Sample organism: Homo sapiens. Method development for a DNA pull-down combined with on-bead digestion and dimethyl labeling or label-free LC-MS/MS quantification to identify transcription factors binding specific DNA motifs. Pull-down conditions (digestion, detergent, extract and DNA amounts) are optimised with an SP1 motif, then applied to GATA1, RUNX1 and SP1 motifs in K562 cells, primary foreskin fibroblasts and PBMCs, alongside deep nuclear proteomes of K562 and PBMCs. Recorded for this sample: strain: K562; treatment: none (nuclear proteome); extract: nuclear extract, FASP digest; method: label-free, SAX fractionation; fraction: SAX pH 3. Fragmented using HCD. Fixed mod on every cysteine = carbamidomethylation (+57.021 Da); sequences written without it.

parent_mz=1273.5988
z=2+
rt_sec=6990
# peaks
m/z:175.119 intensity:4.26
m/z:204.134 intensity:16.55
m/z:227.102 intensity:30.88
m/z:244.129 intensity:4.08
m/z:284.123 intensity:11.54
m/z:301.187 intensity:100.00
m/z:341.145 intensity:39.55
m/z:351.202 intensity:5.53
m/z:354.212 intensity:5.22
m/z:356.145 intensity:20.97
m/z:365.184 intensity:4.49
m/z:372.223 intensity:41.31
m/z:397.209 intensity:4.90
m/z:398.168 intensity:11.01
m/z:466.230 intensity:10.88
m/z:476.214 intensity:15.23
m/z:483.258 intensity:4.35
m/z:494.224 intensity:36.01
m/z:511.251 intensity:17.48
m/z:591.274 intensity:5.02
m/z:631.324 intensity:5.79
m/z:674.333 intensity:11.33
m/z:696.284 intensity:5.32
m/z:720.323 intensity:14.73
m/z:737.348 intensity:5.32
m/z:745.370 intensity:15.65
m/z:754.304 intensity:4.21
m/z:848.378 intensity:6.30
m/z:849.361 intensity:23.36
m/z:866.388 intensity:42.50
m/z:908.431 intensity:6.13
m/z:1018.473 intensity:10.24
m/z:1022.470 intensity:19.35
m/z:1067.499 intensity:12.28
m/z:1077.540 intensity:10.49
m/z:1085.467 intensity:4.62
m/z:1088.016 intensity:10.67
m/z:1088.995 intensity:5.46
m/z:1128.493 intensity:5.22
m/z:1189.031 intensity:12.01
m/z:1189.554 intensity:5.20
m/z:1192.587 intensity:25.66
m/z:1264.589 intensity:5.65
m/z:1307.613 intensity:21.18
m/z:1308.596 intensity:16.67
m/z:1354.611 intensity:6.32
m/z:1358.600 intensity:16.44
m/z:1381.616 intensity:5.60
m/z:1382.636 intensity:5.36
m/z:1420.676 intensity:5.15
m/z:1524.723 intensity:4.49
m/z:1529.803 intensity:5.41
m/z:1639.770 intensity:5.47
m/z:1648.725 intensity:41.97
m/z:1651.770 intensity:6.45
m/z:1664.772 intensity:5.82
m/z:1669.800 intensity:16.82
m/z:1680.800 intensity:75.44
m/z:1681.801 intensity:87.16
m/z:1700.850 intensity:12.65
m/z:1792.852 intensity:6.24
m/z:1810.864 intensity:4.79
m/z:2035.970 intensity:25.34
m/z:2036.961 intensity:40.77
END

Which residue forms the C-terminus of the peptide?
That is lysine (K).

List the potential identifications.
* LGPENPEEPYLDGINYNCVAPGK, 0.99

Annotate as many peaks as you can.
| m/z | ion |
|---|---|
| 301.19 | y3 |
| 1681.80 | y15 M+1 |
| 1680.80 | y15 |
| 866.39 | b8 |
| 372.22 | y4 |
| 2036.96 | y18 M+1 |
| 341.15 | PEN internal |
| 494.22 | b5-NH3 |
| 227.10 | PE internal |
| 1192.59 | y11 |
| 2035.97 | y18 |
| 849.36 | b8-NH3 |
| 1307.61 | y12 |
| 356.15 | PEE internal |
| 1022.47 | y9 |
| 511.25 | b5 |
| 204.13 | y2 |
| 745.37 | y7 |
| 720.32 | b7-NH3 |
| 284.12 | GPE internal |
| 398.17 | GPEN internal |
| 1018.47 | y18++ |
| 1354.61 | b12 |
| 848.38 | b8-H2O |
| 908.43 | y8 |
| 631.32 | y6 |
| 1264.59 | parent-H2O++ |
| 696.28 | PENPEE internal |
| 737.35 | b7 |
| 354.21 | y4-H2O |
| 1420.68 | y13 |
| 591.27 | b6-NH3 |
| 397.21 | b4 |
| 1524.72 | b14 |
| 483.26 | a5 |

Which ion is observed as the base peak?
The peak at m/z 301.187 is assigned to y3, which represents the last 3 residues (PGK), charge 1+.

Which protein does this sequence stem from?
Structural maintenance of chromosomes protein 1A (SMC1A, Q14683), residues 1098 to 1120.

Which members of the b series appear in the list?
b4, b5, b7, b8, b12 and b14.

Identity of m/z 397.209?
The peak at m/z 397.209 comes from b4, that is, the first 4 residues (LGPE), charge 1+.